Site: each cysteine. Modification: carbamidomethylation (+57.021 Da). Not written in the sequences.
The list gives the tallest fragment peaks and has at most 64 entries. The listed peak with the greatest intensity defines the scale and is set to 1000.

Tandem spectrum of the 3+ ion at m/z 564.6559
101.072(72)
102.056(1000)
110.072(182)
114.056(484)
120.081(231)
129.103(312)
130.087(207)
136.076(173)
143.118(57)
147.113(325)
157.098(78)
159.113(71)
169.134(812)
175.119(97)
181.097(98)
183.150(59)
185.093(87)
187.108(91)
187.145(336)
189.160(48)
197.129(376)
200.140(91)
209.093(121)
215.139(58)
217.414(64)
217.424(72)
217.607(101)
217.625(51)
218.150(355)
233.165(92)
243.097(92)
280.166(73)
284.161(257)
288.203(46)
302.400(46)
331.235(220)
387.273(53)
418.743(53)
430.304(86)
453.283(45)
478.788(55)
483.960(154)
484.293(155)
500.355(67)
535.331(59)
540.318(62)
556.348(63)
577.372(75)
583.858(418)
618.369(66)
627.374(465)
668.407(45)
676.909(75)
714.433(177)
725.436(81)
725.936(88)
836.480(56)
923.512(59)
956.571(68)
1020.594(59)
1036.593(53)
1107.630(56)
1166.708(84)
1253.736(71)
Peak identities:
mz,ion
147.11,y1 +K
218.15,y2 +A
331.24,y3 +L
430.30,y4 +V
577.37,y5 +F
714.43,y6 +H
956.57,y7 +K[GG]
478.79,y7++
535.33,y8++ +L
1166.71,y9 +P
583.86,y9++
1253.74,y10 +S
627.37,y10++
676.91,y11++ +V
725.44,y12++ +P
483.96,y12+++
114.06,b1 +[Acetyl]-A
243.10,b2 +E
129.10,y1-H2O
130.09,y1-NH3
200.14,y2-H2O
618.37,y10-H2O++
284.16,int PVS
453.28,int PLK[GG]
540.32,int SPLK[GG]
836.48,int PLK[GG]HFV
102.06,immonium E
110.07,immonium H
120.08,immonium F
484.29,y12+++ 13C
725.94,y12++ 13C
Candidate: [Acetyl]-AEPVSPLK[GG]HFVLAK, 99%
PTMs: acetylation on the N-terminus and a diglycine remnant of ubiquitin on K8; Elemental formula: C79H126N20O21; Intensity explained: 62%; Cleavages seen: 13 of 13; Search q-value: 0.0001; Protein match: Mitofusin-1 (MFN1, Q8IWA4); Protein positions: 2-15; Precursor neutral mass: 1690.946 Da

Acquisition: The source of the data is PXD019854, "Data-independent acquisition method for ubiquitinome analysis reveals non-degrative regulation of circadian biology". The analysed material came from Homo sapiens. Conditions of this sample: strain: U2OS; material: cells; treatment: MG132 (proteasome inhibitor); dose: 10 µM; time: 4 h; medium: DMEM with 10% fetal bovine serum; extract: diGly (K-ε-GG) antibody enrichment; fraction: pool P2. Digest: trypsin. Which instrument and fragmentation? Q Exactive and HCD.